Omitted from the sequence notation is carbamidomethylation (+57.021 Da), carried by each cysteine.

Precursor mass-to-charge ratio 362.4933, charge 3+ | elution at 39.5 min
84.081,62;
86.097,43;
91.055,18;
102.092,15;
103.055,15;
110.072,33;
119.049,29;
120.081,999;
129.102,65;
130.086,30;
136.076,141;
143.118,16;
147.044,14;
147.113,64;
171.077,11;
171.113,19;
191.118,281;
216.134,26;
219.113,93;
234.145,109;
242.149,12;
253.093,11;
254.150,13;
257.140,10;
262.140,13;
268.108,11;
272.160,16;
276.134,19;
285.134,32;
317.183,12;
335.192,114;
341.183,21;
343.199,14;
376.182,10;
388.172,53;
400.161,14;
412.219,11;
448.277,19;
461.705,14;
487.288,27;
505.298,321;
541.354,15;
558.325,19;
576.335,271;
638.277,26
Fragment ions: 147.113 y1 | 262.140 y2 | 376.182 y3 | 638.277 y5 | 388.172 y6++ | 461.705 y7++ | 129.102 y1-H2O | 130.086 y1-NH3 | 253.093 internal HD | 257.140 internal FH-CO | 285.134 internal FH | 400.161 internal FHD | 84.081 imm K-NH3 | 110.072 imm H | 120.081 imm F | 136.076 imm Y
ID: YFHDFNDK (probable)
Modifications: none | Formula: C51H64N12O15 | Calculated monoisotopic mass: 1084.4614 Da | Explained intensity: 50% | Bonds covered: 6 of 7 | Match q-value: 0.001 | Species: Segatella baroniae | Measured neutral mass: 1084.458 Da | Order taken from the database: D4-F5

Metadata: Material from Segatella baroniae B14 was analysed. Sample details: strain: B14; material: cells; medium: M2-B. The enzyme used for digestion was trypsin. Fragmentation by HCD; spectra measured on Q Exactive HF.